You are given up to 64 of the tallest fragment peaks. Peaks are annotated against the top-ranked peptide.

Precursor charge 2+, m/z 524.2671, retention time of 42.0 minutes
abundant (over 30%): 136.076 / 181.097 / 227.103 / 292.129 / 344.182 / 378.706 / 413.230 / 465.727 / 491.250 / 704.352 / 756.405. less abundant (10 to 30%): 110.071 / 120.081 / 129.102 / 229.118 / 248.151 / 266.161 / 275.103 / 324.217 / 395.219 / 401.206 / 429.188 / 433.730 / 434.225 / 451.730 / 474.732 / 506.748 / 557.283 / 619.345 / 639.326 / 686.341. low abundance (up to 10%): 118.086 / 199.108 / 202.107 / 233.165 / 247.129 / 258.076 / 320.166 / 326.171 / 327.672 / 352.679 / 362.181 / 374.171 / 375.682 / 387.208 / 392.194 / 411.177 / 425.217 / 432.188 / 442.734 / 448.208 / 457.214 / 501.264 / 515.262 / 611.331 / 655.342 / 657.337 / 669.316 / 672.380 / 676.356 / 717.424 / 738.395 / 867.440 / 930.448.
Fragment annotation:
118.086: y_1 +V
247.129: y_2 +E
344.182: y_3 +P
491.250: y_4 +F
619.345: y_5 +K
756.405: y_6 +H
378.706: y_6++
442.734: y_7++ +Q
292.129: b_2 +YQ
429.188: b_3 +H
557.283: b_4 +K
704.352: b_5 +F
352.679: b_5++
401.206: b_6++ +P
930.448: b_7 +E
465.727: b_7++
229.118: y_2-H2O
326.171: y_3-H2O
738.395: y_6-H2O
867.440: y_7-NH3
433.730: y_7-H2O++
434.225: y_7-NH3++
275.103: b_2-NH3
411.177: b_3-H2O
686.341: b_5-H2O
457.214: b_7-NH3++
676.356: a_5
515.262: precursor-H2O++
199.108: internal-PE-CO
227.103: internal-PE
266.161: internal-HK
374.171: internal-FPE
413.230: internal-HKF
110.071: H immonium
120.081: F immonium
136.076: Y immonium
Top candidate: YQHKFPEV (prob. 0.99)
Modifications: none
Chemical formula: C50H70N12O13
Precursor mass error: +1.1 ppm
Share of listed intensity explained: 74%
Taxon: Homo sapiens
Observed mass: 1046.520 Da

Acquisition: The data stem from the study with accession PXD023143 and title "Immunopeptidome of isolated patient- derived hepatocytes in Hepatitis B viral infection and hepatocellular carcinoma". The biological source of the sample is Homo sapiens. Experimental condition: extract: HLA-I bound peptides (immunoprecipitation). Sample preparation did not include digestion with a protease. Acquired on Orbitrap Fusion Lumos with HCD.